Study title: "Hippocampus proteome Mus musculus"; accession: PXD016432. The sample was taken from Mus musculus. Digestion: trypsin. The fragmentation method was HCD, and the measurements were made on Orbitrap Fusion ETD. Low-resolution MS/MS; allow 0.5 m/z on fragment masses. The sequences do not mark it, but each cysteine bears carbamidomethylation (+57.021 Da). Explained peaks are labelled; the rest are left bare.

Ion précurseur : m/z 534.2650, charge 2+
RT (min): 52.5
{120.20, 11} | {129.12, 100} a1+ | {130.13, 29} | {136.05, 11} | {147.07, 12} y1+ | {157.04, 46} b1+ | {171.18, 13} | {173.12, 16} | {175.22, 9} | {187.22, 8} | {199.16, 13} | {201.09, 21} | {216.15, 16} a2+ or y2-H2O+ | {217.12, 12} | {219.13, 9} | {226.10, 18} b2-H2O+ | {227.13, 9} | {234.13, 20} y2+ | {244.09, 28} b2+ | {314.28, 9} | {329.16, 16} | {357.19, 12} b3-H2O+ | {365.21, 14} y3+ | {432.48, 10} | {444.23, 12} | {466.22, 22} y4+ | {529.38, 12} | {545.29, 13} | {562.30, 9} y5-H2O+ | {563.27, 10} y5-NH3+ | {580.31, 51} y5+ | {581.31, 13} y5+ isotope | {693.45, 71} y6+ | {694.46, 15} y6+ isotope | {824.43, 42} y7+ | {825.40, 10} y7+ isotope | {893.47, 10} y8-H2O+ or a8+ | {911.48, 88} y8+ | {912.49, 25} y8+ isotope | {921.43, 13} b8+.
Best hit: [+43.0058]-LSMINTMSK (confidence 0.90)
Mods: carbamylation on the N-terminus | Elemental formula: C43H78N12O15S2 | Mass error: +0.3 ppm | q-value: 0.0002 | Protein match: Endophilin-A1 (Sh3gl2, Q62420) | Residues the ladder does not order: none